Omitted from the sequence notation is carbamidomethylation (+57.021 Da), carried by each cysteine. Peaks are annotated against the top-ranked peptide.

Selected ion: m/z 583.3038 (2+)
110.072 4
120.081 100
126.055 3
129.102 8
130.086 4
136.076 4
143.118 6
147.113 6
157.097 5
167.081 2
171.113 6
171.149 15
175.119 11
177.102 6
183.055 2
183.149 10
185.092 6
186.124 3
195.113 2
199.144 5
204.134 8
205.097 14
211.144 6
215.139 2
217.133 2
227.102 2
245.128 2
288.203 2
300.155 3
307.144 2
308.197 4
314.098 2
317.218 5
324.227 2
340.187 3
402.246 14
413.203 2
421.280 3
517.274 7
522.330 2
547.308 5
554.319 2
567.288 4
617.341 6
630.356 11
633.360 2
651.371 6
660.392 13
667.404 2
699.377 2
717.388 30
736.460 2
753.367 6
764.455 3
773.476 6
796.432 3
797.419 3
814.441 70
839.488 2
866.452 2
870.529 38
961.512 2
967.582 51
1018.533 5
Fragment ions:
120.081	Imm-F
157.097	int PS-CO
167.081	int PS-H2O
175.119	y1
177.102	a2
185.092	int PS
205.097	b2
217.133	int FP-CO
245.128	int FP
288.203	y2
402.246	y3
413.203	int PSLD
517.274	y4
630.356	y5
699.377	y6-H2O
717.388	y6
796.432	y7-H2O
797.419	y7-NH3
814.441	y7
961.512	y8
1018.533	y9
Matches:
  FGFPSLDNIR, probability 99%
Molecular formula: C54H80N14O15
Monoisotopic mass: 1164.5928 Da
Mass error: +0.2 ppm
Bonds covered: 9 of 9
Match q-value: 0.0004
Observed mass: 1164.593 Da
Residues whose order the peaks leave open: none

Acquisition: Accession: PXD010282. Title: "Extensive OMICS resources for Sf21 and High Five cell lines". Organisms in this study: Spodoptera frugiperda and Trichoplusia ni. Experimental condition: strain: Sf21; material: cells; extract: tryptic peptides, high pH reversed-phase prefractionated; method: MaxQuant Andromeda peak list, HCD FTMS. The proteins underwent trypsin digestion. These are deconvoluted peaks, so an ion of higher charge, the precursor included, can appear at its 1+ m/z.